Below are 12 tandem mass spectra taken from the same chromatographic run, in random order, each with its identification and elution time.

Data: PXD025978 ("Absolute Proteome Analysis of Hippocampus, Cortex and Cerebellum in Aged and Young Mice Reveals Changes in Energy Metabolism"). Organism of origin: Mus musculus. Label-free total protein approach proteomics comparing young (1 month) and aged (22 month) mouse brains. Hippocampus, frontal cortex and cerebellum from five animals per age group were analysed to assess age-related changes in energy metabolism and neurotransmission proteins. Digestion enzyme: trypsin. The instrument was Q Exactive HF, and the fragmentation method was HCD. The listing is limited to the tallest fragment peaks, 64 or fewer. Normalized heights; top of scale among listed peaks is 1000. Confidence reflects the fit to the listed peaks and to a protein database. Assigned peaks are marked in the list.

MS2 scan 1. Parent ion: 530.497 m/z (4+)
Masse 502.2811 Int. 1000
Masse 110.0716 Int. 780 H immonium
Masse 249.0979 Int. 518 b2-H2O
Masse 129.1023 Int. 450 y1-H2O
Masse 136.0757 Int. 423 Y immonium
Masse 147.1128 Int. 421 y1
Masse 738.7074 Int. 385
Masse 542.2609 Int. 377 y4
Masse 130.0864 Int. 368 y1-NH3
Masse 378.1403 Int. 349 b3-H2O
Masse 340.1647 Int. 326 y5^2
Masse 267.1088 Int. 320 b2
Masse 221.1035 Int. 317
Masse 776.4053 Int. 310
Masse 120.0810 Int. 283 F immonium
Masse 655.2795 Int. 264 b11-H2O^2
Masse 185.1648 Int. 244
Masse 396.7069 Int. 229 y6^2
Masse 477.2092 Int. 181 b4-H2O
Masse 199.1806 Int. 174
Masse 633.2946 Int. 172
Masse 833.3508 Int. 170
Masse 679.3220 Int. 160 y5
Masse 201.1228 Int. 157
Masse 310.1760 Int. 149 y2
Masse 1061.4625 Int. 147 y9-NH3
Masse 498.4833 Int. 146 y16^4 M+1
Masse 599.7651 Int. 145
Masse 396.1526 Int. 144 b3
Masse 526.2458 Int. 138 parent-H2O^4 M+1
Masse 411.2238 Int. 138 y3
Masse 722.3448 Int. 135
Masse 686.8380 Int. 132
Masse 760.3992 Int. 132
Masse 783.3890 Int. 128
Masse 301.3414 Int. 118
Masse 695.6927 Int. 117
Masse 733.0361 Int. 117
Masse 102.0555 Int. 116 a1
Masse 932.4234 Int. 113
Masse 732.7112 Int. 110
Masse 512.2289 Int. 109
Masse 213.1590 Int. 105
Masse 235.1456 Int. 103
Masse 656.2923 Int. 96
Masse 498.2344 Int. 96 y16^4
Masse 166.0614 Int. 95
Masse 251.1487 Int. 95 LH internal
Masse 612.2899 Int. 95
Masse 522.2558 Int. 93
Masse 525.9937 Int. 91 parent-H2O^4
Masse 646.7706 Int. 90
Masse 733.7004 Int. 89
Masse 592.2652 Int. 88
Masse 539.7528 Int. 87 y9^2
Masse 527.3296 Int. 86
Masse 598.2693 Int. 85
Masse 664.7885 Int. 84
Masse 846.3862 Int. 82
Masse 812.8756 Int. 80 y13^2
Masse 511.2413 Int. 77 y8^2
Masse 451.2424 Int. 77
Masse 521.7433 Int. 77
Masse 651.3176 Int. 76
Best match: EHEVFQRDGNDLHMTYK - very high, 99%
Recorded at 43.9 min

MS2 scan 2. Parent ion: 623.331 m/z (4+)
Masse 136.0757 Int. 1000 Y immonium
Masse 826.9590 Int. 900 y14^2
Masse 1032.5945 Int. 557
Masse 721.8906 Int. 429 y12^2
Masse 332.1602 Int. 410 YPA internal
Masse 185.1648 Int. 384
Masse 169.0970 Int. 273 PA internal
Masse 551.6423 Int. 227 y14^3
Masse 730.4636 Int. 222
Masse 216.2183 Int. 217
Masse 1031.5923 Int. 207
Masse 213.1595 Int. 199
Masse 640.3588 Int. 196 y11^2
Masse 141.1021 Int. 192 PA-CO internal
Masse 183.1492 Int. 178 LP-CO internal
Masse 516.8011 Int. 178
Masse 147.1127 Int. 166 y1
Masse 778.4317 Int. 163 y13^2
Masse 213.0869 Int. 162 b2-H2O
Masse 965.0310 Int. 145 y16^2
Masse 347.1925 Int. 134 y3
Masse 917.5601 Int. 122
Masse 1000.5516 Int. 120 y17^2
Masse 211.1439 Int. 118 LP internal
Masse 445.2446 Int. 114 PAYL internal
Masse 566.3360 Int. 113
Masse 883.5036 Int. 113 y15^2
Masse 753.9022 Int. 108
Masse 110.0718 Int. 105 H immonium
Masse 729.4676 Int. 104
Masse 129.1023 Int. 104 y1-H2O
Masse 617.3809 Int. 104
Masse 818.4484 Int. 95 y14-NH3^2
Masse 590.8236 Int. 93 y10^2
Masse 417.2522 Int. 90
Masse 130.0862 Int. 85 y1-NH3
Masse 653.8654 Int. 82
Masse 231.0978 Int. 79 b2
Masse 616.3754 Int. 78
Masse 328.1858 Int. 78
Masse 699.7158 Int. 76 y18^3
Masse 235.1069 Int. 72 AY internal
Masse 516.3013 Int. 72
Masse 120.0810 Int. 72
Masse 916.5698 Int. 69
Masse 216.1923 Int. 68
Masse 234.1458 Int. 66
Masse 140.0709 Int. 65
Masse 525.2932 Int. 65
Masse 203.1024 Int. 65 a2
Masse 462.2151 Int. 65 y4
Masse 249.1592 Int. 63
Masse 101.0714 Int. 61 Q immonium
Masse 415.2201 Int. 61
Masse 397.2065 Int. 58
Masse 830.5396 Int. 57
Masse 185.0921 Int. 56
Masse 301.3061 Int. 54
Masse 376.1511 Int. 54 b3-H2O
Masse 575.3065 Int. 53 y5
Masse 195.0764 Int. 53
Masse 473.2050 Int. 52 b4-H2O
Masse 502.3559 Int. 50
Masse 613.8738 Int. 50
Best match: ETYPAYLPLYVARLHQLDAEK - very high, 99%
Recorded at 95.6 min

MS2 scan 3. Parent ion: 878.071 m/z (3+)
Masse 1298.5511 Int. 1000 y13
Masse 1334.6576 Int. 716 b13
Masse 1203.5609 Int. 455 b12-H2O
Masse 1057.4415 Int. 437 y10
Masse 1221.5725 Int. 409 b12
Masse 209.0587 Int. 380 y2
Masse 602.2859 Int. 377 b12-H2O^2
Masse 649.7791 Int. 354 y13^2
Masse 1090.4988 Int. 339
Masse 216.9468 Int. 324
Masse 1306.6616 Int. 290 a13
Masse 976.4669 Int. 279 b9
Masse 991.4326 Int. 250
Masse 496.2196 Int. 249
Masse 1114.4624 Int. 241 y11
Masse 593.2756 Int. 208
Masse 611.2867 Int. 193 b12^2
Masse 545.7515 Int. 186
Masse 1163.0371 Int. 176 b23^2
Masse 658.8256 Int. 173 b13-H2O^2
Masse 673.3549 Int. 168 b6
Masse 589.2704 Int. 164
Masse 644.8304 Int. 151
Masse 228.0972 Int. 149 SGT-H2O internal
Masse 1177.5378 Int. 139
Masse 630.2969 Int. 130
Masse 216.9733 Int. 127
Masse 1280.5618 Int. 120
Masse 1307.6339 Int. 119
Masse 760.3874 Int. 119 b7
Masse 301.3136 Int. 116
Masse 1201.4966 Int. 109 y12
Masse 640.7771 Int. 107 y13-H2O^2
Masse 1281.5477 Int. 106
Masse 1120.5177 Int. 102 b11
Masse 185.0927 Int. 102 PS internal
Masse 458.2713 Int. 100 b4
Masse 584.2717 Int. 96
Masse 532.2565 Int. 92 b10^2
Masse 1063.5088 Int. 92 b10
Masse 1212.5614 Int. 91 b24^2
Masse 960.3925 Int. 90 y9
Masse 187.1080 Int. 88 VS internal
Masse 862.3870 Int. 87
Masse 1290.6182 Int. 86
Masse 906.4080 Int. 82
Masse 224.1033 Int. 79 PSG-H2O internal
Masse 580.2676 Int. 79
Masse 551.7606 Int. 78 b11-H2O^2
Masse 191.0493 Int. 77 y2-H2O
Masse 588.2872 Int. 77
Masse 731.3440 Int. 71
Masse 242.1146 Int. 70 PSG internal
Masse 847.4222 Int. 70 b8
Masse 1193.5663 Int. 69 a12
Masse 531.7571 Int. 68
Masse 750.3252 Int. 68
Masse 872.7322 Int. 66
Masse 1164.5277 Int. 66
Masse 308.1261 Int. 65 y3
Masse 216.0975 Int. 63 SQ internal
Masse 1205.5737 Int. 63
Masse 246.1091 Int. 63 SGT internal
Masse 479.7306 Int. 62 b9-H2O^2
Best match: SRTLSQSSESGTLPSGPPGHTMEVSC - very high, 99%
Recorded at 60.4 min

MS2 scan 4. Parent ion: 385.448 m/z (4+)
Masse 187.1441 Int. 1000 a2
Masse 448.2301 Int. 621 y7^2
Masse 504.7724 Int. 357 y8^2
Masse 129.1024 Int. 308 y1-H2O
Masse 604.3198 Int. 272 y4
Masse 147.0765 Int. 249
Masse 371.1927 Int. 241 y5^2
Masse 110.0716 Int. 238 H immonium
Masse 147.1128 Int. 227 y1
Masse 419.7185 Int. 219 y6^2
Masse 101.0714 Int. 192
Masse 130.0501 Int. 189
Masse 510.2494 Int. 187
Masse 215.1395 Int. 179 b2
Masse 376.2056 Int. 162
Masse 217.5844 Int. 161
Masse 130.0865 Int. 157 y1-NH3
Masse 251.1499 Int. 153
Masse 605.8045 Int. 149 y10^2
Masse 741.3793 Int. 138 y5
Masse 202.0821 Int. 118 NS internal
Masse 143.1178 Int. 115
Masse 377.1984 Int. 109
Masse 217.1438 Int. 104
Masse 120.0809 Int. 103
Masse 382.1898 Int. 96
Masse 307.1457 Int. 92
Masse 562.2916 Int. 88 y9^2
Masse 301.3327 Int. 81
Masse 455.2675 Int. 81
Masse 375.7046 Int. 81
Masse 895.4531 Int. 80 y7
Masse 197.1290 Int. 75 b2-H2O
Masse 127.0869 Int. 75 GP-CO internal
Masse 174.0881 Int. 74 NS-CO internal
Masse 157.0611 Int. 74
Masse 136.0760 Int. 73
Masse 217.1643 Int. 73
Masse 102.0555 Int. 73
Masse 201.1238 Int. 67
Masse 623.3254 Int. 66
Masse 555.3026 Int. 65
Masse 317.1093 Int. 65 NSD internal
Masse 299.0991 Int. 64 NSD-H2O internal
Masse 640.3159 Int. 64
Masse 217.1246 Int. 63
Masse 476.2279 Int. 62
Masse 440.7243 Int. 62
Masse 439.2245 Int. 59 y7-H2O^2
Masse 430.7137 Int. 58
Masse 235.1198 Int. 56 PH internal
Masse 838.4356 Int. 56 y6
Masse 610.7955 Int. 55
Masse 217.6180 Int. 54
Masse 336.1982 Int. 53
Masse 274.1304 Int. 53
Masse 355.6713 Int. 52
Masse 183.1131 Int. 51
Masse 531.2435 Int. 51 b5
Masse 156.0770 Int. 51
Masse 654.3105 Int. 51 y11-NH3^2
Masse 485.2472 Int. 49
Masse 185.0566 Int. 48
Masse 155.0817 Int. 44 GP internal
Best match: TLNSDLGPHWRDK - very high, 99%
Recorded at 41.5 min

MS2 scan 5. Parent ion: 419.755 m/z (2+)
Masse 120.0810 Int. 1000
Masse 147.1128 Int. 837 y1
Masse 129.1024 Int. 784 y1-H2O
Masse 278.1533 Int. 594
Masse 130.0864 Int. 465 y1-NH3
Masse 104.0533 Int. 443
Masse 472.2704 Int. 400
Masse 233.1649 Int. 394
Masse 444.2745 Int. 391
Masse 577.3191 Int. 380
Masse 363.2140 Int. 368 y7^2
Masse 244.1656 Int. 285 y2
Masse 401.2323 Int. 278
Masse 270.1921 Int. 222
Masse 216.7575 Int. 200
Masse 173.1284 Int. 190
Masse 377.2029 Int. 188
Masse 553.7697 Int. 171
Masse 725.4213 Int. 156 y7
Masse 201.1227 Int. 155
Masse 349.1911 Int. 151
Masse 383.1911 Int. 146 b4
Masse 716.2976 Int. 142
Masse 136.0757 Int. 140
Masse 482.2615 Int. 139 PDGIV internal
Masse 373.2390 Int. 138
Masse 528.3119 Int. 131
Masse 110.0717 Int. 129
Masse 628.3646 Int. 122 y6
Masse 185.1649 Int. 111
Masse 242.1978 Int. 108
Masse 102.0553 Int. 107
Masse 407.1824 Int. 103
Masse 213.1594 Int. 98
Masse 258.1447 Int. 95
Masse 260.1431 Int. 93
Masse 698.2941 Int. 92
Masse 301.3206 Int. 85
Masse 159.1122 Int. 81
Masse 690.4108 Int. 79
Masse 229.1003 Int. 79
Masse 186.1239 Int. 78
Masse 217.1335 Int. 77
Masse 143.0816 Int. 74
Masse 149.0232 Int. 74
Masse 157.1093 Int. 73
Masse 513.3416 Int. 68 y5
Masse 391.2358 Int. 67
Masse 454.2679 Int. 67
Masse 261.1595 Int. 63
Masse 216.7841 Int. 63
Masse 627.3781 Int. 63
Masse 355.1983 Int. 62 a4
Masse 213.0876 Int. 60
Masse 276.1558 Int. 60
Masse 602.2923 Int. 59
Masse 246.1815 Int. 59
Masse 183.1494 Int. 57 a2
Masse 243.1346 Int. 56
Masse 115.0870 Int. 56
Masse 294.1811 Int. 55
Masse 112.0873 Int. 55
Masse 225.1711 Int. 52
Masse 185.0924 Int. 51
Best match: IPDGIVPK - very high, 99%
Recorded at 52.6 min

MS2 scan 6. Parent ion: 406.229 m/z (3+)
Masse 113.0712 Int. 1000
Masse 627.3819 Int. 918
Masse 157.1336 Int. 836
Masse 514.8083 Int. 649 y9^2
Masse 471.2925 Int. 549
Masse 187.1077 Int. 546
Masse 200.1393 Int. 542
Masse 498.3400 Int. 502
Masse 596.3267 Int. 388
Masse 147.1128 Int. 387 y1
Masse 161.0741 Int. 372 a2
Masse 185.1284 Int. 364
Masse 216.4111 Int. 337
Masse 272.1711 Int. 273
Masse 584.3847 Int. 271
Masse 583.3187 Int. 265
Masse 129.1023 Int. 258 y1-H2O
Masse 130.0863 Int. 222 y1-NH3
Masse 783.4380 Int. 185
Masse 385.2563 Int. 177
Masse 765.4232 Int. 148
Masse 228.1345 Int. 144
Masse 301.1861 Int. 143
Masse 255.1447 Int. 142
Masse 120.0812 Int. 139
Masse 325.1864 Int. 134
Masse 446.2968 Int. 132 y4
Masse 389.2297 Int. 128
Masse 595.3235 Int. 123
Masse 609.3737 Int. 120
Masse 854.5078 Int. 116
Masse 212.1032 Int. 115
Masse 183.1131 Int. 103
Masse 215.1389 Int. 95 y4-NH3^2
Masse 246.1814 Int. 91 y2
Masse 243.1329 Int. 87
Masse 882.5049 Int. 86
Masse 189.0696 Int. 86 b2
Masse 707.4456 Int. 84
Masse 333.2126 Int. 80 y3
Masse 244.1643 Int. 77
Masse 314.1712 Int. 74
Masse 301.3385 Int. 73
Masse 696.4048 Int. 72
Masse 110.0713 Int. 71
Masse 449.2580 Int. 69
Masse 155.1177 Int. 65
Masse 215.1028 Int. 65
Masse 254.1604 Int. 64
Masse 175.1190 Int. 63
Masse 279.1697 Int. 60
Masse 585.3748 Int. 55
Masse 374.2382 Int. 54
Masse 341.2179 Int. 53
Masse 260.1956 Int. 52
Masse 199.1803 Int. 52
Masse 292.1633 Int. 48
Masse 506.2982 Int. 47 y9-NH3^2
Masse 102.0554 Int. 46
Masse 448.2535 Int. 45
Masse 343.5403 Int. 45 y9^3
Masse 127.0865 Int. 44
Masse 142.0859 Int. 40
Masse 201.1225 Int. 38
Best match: GMPRLTDLSVK - very high, 99%
Recorded at 62.7 min

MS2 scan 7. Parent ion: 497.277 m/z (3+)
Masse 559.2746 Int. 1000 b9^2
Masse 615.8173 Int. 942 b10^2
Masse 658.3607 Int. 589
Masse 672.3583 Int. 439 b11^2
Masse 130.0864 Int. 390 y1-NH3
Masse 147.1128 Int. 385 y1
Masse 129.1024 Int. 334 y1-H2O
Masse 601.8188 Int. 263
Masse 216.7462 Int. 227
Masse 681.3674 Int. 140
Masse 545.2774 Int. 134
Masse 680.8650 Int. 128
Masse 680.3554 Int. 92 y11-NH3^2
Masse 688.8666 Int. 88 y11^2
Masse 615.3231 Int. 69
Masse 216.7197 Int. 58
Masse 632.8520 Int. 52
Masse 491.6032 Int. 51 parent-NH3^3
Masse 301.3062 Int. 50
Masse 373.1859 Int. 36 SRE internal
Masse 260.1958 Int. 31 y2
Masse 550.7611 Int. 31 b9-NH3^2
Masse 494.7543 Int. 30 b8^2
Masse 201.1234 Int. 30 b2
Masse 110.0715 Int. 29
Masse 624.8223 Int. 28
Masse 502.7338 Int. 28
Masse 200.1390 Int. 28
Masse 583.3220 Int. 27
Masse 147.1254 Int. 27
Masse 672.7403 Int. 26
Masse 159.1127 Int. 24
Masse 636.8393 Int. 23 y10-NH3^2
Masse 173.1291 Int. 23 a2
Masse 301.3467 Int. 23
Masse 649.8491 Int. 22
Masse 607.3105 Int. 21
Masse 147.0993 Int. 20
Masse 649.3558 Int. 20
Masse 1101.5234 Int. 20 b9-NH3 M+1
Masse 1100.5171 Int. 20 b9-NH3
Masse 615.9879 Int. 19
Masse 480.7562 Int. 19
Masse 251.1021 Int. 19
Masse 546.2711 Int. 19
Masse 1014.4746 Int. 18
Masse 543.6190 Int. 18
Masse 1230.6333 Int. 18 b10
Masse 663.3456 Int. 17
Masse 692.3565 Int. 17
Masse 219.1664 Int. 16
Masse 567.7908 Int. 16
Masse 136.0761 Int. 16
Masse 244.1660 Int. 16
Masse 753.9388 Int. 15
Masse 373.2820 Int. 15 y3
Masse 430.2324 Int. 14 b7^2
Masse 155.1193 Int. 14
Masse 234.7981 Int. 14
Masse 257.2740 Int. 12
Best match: ISMRQSREELIK - very high, 99%
Recorded at 33.3 min

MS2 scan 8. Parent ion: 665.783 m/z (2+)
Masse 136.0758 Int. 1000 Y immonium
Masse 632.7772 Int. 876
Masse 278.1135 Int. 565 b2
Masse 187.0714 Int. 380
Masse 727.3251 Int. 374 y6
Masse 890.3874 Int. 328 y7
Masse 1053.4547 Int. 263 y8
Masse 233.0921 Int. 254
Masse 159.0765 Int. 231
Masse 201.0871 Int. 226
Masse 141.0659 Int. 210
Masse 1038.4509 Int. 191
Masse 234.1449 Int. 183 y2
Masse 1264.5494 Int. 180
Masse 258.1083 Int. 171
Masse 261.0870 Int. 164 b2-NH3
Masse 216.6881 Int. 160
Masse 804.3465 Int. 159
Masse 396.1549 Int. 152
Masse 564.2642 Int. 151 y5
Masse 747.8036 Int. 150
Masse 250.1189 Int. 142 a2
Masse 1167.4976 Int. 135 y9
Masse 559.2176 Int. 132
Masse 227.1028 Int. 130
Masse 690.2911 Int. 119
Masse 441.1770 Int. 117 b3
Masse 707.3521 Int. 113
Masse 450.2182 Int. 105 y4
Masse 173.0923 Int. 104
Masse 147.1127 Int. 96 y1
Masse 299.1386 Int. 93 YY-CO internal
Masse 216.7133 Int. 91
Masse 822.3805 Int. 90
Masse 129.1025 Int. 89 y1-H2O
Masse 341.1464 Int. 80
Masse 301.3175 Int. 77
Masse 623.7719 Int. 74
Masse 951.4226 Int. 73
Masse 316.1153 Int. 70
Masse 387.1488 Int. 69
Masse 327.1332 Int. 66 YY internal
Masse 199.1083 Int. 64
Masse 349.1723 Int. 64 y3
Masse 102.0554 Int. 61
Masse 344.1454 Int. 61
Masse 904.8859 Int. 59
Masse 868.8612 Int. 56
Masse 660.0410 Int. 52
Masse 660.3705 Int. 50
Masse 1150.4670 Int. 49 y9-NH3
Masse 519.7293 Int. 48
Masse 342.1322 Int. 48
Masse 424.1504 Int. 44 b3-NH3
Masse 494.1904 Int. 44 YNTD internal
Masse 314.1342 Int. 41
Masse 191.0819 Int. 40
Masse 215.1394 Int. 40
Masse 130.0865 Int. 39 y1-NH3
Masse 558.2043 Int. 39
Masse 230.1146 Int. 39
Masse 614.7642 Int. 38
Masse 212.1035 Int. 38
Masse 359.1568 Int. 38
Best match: YNYYYNTDSK - very high, 99%
Likely co-fragmented peptide: ADAELDDPESEDMERGSK, charge 3, m/z 665.28; its peaks: 187.07 [b2]; 258.11 [b3]; 387.15 [b4]; 707.35 [y6]; 822.38 [y7]; 951.42 [y8]; 1038.45 [y9]; 1264.55 [y11]
Recorded at 37.8 min

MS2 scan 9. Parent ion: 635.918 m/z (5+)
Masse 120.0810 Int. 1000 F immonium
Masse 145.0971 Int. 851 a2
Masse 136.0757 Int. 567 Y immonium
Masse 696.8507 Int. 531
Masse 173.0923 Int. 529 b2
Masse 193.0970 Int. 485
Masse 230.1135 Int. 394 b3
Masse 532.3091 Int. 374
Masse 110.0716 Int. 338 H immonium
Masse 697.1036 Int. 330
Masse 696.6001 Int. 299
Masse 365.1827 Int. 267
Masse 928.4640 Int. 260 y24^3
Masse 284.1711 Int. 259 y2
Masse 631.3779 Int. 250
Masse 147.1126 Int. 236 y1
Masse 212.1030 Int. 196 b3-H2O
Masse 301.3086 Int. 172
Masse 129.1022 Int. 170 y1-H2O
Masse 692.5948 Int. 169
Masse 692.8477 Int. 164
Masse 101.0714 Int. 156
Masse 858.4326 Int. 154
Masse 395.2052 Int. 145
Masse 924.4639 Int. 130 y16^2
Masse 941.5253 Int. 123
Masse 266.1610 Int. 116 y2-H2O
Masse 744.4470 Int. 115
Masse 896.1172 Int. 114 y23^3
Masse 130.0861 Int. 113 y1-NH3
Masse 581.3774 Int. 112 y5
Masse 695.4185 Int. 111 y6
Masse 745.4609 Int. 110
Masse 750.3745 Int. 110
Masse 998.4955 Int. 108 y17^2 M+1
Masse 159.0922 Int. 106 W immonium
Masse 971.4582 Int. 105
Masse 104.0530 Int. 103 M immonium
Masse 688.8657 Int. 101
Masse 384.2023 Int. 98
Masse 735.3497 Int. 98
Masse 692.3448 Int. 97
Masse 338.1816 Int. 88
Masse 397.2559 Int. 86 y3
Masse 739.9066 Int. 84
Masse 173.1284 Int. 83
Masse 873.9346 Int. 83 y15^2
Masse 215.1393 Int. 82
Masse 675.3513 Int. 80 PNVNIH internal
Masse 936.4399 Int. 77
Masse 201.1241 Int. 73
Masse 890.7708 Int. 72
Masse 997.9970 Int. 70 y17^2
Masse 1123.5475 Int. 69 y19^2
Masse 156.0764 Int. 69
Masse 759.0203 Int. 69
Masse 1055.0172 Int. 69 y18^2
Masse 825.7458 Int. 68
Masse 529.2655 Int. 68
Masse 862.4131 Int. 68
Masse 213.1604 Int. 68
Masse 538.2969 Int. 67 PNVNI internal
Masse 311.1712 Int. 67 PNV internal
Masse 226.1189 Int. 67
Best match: TAGYPNVNIHNFTTSWRDGMAFNALIHK - very high, 99%
Recorded at 96.8 min

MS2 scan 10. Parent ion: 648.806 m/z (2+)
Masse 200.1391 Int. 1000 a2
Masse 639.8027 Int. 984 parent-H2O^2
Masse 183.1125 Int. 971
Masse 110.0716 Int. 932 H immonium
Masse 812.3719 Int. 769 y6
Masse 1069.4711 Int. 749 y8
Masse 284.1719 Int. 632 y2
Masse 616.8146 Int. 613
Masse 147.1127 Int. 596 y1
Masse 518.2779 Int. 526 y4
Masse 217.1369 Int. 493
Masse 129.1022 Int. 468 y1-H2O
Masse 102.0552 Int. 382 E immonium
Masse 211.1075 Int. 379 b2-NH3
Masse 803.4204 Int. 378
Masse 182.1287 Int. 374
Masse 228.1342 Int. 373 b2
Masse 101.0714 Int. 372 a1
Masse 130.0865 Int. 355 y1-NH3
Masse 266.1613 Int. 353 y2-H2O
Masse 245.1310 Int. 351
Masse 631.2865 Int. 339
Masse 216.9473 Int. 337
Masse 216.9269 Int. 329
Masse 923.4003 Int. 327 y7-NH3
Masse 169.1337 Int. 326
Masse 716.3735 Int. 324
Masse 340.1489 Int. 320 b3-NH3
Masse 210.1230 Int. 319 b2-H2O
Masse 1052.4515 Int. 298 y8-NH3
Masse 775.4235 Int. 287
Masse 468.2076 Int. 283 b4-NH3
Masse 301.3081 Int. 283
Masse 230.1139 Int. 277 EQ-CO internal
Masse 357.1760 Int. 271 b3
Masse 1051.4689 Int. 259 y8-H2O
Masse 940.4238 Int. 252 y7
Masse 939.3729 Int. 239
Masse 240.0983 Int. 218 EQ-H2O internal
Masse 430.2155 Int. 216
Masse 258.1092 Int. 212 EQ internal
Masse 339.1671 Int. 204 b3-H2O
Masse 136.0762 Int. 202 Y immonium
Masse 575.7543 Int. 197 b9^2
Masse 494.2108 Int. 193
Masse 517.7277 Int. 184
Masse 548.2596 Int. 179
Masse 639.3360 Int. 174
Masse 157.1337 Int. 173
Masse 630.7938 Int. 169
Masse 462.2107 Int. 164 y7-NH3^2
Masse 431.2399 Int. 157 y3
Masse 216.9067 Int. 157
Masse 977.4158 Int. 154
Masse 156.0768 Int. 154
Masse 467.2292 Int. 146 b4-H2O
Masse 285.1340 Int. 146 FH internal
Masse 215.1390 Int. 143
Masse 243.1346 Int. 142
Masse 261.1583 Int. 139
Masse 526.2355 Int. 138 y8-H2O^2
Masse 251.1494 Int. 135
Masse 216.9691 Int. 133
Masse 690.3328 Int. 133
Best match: QVEQYMSFHK - very high, 99%
Recorded at 43.1 min

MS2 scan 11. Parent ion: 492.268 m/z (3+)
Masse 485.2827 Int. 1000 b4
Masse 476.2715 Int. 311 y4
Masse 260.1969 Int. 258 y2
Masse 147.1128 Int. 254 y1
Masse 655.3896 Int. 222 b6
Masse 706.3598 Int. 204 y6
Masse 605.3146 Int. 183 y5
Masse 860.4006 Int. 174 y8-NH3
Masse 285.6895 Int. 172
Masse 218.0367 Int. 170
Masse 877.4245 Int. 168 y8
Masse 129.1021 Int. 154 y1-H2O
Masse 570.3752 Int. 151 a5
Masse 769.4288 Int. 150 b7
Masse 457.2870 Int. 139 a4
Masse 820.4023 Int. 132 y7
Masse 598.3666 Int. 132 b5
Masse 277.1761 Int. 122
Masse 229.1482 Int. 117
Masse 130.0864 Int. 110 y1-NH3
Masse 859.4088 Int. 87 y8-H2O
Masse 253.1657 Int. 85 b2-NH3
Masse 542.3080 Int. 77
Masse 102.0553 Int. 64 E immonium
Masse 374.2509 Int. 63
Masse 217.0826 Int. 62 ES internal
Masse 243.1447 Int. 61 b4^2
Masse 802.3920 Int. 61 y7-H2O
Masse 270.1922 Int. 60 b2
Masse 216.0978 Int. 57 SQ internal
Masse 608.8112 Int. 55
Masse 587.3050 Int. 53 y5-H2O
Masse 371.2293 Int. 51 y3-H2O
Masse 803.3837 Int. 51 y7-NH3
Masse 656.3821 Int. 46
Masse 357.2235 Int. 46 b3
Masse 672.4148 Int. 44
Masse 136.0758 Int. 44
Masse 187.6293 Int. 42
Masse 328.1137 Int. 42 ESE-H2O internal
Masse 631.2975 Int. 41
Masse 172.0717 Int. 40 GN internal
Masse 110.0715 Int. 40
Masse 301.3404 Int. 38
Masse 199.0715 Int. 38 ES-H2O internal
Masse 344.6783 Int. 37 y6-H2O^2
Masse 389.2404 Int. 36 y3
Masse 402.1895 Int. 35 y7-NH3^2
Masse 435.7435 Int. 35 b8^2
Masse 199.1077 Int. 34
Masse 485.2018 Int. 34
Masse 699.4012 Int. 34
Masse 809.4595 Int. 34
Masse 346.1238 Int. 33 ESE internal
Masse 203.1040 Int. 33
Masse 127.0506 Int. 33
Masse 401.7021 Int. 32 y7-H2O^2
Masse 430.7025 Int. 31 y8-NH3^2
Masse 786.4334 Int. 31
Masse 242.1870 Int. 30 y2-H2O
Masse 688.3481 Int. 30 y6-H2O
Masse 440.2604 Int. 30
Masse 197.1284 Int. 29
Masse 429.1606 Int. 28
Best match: IRSQIGNTESELK - very high, 99%
Recorded at 32.5 min

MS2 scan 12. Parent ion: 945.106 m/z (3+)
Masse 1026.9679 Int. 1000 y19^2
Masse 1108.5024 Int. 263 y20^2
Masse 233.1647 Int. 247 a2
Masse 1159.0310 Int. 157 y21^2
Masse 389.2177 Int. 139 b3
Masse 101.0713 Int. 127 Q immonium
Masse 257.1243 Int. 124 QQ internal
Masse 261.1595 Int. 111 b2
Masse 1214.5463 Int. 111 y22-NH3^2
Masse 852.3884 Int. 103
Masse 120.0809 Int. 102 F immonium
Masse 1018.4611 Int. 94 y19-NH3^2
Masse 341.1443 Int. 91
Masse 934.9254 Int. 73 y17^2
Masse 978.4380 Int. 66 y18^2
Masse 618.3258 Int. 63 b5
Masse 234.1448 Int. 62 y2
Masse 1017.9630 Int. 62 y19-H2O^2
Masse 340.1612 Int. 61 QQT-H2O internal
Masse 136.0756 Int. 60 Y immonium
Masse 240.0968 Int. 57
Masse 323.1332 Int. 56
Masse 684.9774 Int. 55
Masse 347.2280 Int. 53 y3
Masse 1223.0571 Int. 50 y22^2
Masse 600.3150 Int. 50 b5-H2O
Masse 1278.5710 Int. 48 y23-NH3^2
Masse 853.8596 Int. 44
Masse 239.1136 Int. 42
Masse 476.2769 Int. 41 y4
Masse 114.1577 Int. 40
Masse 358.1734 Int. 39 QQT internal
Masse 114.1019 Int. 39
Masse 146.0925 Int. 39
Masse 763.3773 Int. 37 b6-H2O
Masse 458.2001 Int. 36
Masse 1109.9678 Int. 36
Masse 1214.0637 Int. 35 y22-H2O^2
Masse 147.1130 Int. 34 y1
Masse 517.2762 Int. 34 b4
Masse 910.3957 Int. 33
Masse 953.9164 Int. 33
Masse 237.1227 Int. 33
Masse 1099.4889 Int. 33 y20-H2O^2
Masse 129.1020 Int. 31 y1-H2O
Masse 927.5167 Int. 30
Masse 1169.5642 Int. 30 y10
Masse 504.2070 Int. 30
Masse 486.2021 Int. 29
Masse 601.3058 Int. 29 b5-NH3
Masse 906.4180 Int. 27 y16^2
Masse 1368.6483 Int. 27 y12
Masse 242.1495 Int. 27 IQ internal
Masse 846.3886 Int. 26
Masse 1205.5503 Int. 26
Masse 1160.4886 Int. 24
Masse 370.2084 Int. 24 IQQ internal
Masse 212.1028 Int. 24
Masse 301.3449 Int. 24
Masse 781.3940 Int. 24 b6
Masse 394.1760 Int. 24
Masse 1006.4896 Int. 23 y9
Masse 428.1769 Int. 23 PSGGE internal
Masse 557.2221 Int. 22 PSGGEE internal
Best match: FIQQTYPSGGEEQAQYCRAAEELSK - very high, 99%
Recorded at 70.1 min